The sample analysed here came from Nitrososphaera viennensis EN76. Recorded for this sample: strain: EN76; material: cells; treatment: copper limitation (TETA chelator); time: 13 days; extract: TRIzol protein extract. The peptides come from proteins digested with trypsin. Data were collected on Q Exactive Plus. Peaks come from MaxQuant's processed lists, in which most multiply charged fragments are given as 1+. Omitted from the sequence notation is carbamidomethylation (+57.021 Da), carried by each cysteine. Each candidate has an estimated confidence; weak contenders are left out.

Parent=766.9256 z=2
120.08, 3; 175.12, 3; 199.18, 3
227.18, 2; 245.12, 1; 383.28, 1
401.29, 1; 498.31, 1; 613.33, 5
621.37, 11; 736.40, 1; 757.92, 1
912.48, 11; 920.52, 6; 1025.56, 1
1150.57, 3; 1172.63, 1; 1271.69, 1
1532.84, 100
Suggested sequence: LLRDDALDLFVSR (very strong)
PTMs: none; Mass error: +0.5 ppm; Intensity explained: 98%; Observed mass: 1531.837 Da; Order not shown by the fragments: A6-L7, V11-S12
Explained peaks: 120.08 (immonium F), 175.12 (y1), 199.18 (a2), 227.18 (b2), 245.12 (y2-NH3), 383.28 (b3), 498.31 (b4), 613.33 (b5), 621.37 (y5), 736.40 (y6), 757.92 (prec-H2O 2+), 912.48 (b8), 920.52 (y8), 1025.56 (b9), 1150.57 (y10), 1172.63 (b10), 1532.84 (prec)